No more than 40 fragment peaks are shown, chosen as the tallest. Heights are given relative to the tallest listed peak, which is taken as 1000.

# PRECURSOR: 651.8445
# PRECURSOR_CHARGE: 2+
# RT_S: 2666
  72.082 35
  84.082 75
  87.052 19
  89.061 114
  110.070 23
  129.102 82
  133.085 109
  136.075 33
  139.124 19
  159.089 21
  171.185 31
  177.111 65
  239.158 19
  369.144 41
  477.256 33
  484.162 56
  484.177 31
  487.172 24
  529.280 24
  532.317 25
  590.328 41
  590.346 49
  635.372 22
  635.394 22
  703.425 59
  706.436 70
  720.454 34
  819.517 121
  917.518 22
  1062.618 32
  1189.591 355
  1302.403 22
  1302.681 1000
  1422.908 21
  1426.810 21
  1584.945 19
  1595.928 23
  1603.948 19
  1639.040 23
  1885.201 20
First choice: [Gln->pyro-Glu]-QEQDVLYRRL - good
PTMs: cyclisation to pyroglutamate on the N-terminus | Formula: C57H91N17O18 | Monoisotopic mass: 1301.6728 Da | Explained intensity: 51% | Bond coverage: 4 of 9 | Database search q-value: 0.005 | Protein: E3 ubiquitin-protein ligase Jade-2 (JADE2, Q9NQC1) | Protein's organism: Homo sapiens | Precursor neutral mass: 1301.674 Da | Order taken from the database: Q1-E2, L6-L10
Peak assignments:
mz,ion
1302.681,prec
819.517,y6
703.425,y5-NH3
484.162,b4
590.346,y4-NH3
369.144,b3
72.082,imm(V)
720.454,y5
136.075,imm(Y)
1062.618,y8
917.518,y7-NH3

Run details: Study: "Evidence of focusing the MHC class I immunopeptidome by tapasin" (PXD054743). Species of origin: Homo sapiens. Experimental condition: strain: LCL 721.220; material: B-lymphoblast cell line; genotype: HLA-B*44:02 with tapasin; extract: MHC class I immunoaffinity purified peptides, acid eluted; fraction: 6. No protease digestion was performed before the peptides were measured. For these measurements the instrument was TripleTOF 5600.